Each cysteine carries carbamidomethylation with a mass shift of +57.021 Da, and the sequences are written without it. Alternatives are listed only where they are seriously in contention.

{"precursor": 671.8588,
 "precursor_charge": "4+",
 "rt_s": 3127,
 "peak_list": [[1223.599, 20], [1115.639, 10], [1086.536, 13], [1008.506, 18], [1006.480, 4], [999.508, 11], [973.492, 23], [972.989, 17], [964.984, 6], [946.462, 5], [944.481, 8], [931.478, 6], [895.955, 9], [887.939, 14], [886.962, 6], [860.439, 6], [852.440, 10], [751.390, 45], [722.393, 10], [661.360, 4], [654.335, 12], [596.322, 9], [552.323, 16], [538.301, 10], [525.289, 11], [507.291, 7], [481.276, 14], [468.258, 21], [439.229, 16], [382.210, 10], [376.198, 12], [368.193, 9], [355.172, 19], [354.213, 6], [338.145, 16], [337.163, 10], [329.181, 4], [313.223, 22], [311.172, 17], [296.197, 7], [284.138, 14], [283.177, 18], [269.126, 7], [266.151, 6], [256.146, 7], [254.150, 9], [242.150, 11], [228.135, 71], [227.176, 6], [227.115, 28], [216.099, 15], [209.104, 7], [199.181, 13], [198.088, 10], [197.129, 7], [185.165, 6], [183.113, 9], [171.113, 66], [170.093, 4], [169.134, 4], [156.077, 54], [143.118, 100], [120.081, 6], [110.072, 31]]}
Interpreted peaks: a2 (143.12); b3 (228.14); b2 (171.11); y1 (156.08); y6 (751.39); H immonium (110.07); y2 (227.12); y17++ isotope (973.49); y4 (468.26); y10 (1223.60); y3 (355.17); y18++ (1008.51); y17++ (972.99); y3-NH3 (338.15); GGT internal (216.10); PW internal (284.14); y15++ (887.94); y9 (1086.54); y5 (654.34); y6++ (376.20); y8 (999.51); IQ internal (242.15); y7 (852.44); GGT-H2O internal (198.09); b7-H2O (538.30); y3-H2O (337.16); PWIQA internal (596.32); y16++ (944.48); PW-CO internal (256.15); y2-H2O (209.10); F immonium (120.08); LGGT internal (329.18)
Leading candidate: VAGLGGTLAGLSVEHVHSFTPWIQAH
P(correct): 99%
Formula: C123H186N34O34; Calculated monoisotopic mass: 2683.3871 Da; Source protein: Bcl-2-like protein 12 (BCL2L12, Q9HB09); Precursor neutral mass: 2683.406 Da; Stretches of unproven order: V1-A2, L4-L8, S12-V16

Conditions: The origin of the sample is Homo sapiens. The fragmentation method was HCD.